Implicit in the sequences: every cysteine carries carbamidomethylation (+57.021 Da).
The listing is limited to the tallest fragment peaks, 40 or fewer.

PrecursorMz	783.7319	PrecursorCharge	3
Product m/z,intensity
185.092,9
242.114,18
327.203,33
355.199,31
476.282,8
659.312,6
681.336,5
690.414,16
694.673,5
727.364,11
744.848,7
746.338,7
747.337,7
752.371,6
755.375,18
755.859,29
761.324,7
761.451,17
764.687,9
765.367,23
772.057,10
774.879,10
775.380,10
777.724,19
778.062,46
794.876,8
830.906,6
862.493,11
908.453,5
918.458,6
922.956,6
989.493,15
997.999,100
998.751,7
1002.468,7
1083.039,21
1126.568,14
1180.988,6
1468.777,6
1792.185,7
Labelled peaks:
185.092  b2
242.114  b3
327.203  a4
355.199  b4
476.282  y4
681.336  y14-NH3^2+
690.414  y6
761.451  y7
777.724  prec-H2O^3+
778.062  prec-NH3^3+
794.876  b16^2+
862.493  y8
989.493  y19-NH3^2+
997.999  y19^2+
1126.568  y22^2+
Peptide call: PSGIPERFSGSNSGNTATLTISR, 90%
Modified residues: none
Chemical formula: C98H161N31O36
Calculated monoisotopic mass: 2348.1721 Da
Error: +0.8 ppm
Matched intensity: 59%
Order taken from the database: P5-N15, T18-L19, T20-R23

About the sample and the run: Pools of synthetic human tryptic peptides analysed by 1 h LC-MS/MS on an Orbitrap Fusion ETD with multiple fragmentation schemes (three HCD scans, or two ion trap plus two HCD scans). Recorded for this sample: run type: standard. Fragmentation used: HCD. The peptides are synthetic standards.